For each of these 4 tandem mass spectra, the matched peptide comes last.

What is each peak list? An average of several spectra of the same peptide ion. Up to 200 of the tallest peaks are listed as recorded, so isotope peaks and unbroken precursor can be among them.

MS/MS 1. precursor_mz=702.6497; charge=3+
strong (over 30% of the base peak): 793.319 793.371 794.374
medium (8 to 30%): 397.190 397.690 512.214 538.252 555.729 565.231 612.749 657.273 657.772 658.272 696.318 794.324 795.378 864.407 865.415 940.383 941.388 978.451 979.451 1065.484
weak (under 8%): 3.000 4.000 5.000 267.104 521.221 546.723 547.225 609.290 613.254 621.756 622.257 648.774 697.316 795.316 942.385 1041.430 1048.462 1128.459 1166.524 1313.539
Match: EHPSGGPMFTSNAPSAAYER [secure]
Elemental formula: C90H132N26O31S; Bonds covered: 11 of 19; Order not shown by the fragments: E1-H2, P3-G6, P7-M8, A17-R20
Matched peaks: 267.104 b2 | 397.190 y7^2 | 397.690 y7^2 iso1 | 512.214 b10-H2O^2 | 521.221 b10^2 | 538.252 y4 | 555.729 b11-H2O^2 | 565.231 b6 | 609.290 y5 | 612.749 b12-H2O^2 | 613.254 b12-H2O^2 iso1 | 621.756 b12^2 | 622.257 b12^2 iso1 | 657.273 b13^2 | 657.772 b13^2 iso1 | 658.272 b13^2 iso2 | 696.318 y6 | 697.316 y6 iso1 | 793.319 b8 | 793.371 y7 | 794.324 b8 iso1 | 794.374 y7 iso1 | 795.316 b8 iso2 | 795.378 y7 iso2 | 864.407 y8 | 865.415 y8 iso1 | 940.383 b9 | 941.388 b9 iso1 | 942.385 b9 iso2 | 978.451 y9 | 979.451 y9 iso1 | 1041.430 b10 | 1048.462 y10-NH3 | 1065.484 y10 | 1128.459 b11 | 1166.524 y11 | 1313.539 b13

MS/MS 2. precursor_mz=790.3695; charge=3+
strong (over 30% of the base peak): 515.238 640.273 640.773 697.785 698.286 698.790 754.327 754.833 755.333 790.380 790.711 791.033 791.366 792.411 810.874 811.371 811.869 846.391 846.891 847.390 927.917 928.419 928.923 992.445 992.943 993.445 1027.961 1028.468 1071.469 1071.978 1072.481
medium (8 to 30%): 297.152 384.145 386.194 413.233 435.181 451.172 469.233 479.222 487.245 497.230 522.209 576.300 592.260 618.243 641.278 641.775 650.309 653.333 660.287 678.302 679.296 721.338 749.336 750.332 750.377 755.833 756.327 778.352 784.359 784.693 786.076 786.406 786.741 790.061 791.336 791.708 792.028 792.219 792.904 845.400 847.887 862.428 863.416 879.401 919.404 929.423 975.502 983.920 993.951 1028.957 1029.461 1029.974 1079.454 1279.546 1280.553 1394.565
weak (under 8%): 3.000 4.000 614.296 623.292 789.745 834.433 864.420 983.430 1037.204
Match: GGLSAEYALLDPMGDAGQSHSHR [secure]
Elemental formula: C99H153N31O35S; Bonds covered: 11 of 22; Order not shown by the fragments: G1-L3, P12-D15, A16-Q18, S19-R23
Matched peaks: 297.152 b4-H2O | 386.194 b5 | 413.233 int(ALLD) | 435.181 int(AEYA) | 451.172 int(SAEY) | 487.245 a6 | 497.230 b6-H2O | 515.238 b6 | 623.292 y5 | 640.273 y12^2 | 640.773 y12^2 iso1 | 641.278 y12^2 iso2 | 641.775 y12^2 iso3 | 650.309 a7 | 660.287 b7-H2O | 678.302 b7 | 679.296 b7 iso1 | 697.785 y13^2 | 698.286 y13^2 iso1 | 698.790 y13^2 iso2 | 721.338 a8 | 749.336 b8 | 750.332 b8 iso1 | 754.327 y14^2 | 754.833 y14^2 iso1 | 755.333 y14^2 iso2 | 755.833 y14^2 iso3 | 784.359 precursor-H2O^3 | 784.693 precursor-H2O^3 iso1 | 810.874 y15^2 | 811.371 y15^2 iso1 | 811.869 y15^2 iso2 | 834.433 a9 | 846.391 y16^2 | 846.891 y16^2 iso1 | 847.390 y16^2 iso2 | 847.887 y16^2 iso3 | 862.428 b9 | 879.401 y8 | 919.404 y17-NH3^2 | 927.917 y17^2 | 928.419 y17^2 iso1 | 928.923 y17^2 iso2 | 929.423 y17^2 iso3 | 975.502 b10 | 983.430 y18-H2O^2 | 983.920 y18-NH3^2 | 992.445 y18^2 | 992.943 y18^2 iso1 | 993.445 y18^2 iso2 | 993.951 y18^2 iso3 | 1027.961 y19^2 | 1028.468 y19^2 iso1 | 1028.957 y19^2 iso2 | 1029.461 y19^2 iso3 | 1071.469 y20^2 | 1071.978 y20^2 iso1 | 1072.481 y20^2 iso2 | 1279.546 y12 | 1280.553 y12 iso1 | 1394.565 y13

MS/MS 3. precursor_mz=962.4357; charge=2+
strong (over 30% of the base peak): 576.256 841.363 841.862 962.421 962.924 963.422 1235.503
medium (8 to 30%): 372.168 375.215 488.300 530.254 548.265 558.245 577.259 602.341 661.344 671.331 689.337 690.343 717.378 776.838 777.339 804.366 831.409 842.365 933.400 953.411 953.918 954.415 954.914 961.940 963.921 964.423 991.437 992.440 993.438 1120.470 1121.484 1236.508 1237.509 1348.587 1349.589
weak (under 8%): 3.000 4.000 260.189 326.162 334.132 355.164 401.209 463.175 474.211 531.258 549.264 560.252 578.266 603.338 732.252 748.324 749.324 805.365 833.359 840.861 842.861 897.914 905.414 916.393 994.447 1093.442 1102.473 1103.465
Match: EIEGFIDEC[Carbamidomethyl]NN[Deamidated]NLDLK [probable] or EIEGFIDEC[Carbamidomethyl]NNN[Deamidated]LDLK [outside chance]
The peaks do not settle the modification site.
Elemental formula: C81H126N20O32S; Bonds covered: 14 of 15; Order not shown by the fragments: L15-K16
Matched peaks for the leading candidate: 260.189 y2 | 334.132 int(EGF) | 372.168 b3 | 375.215 y3 | 488.300 y4 | 548.265 a5 | 549.264 a5 iso1 | 558.245 b5-H2O | 576.256 b5 | 577.259 b5 iso1 | 578.266 b5 iso2 | 602.341 y5 | 603.338 y5 iso1 | 661.344 a6 | 671.331 b6-H2O | 689.337 b6 | 690.343 b6 iso1 | 717.378 y6 | 748.324 y12^2 | 776.838 y13^2 | 777.339 y13^2 iso1 | 804.366 b7 | 805.365 b7 iso1 | 831.409 y7 | 841.363 y14^2 | 841.862 y14^2 iso1 | 842.365 y14^2 iso2 | 842.861 y14^2 iso3 | 897.914 y15^2 | 905.414 a8 | 933.400 b8 | 953.411 precursor-H2O^2 | 953.918 precursor-NH3^2 | 954.415 precursor-NH3^2 iso1 | 954.914 precursor-NH3^2 iso2 | 962.421 precursor^2 | 962.924 precursor^2 iso1 | 963.422 precursor^2 iso2 | 963.921 precursor^2 iso3 | 991.437 y8 | 992.440 y8 iso1 | 993.438 y8 iso2 | 994.447 y8 iso3 | 1093.442 b9 | 1102.473 y9-H2O | 1103.465 y9-NH3 | 1120.470 y9 | 1121.484 y9 iso1 | 1235.503 y10 | 1236.508 y10 iso1 | 1237.509 y10 iso2 | 1348.587 y11 | 1349.589 y11 iso1

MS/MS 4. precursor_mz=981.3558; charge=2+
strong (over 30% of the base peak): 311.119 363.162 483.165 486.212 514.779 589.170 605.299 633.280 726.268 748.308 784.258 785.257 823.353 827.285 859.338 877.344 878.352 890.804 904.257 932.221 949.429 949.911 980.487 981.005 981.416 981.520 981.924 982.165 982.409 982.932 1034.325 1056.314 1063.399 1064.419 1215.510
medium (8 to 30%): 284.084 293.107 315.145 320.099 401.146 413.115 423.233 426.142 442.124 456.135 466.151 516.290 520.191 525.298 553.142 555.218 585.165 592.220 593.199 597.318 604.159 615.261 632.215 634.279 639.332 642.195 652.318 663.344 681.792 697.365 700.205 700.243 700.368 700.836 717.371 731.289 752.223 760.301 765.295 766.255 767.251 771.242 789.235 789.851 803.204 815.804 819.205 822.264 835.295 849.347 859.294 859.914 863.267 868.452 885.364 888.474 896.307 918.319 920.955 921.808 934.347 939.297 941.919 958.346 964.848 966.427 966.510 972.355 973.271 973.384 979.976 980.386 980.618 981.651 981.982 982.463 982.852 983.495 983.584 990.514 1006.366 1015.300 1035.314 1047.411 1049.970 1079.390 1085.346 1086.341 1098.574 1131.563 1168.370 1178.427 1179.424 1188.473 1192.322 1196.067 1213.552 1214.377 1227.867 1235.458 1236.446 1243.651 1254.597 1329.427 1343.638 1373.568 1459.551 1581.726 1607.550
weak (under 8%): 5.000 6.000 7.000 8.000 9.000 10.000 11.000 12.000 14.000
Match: EVGAEFDEGEDGDEGDEY [secure]
Elemental formula: C80H108N18O40; Bonds covered: 10 of 17; Protein match: Tubulin alpha-1 chain (TUBA1, P14640); Protein positions: 434-451; Order not shown by the fragments: E1-E5, G9-E10, D13-E14, E17-Y18
Matched peaks: 293.107 y2-H2O | 311.119 y2 | 426.142 y3 | 483.165 y4 | 486.212 b5 | 615.261 b6-H2O | 633.280 b6 | 634.279 b6 iso1 | 748.308 b7 | 784.258 y7 | 785.257 y7 iso1 | 849.347 a8 | 859.338 b8-H2O | 877.344 b8 | 878.352 b8 iso1 | 1063.399 b10 | 1064.419 b10 iso1 | 1085.346 y10 | 1086.341 y10 iso1 | 1178.427 b11 | 1179.424 b11 iso1 | 1214.377 y11 | 1235.458 b12

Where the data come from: The sample originates from Zea mays. The spectra were recorded with CID fragmentation.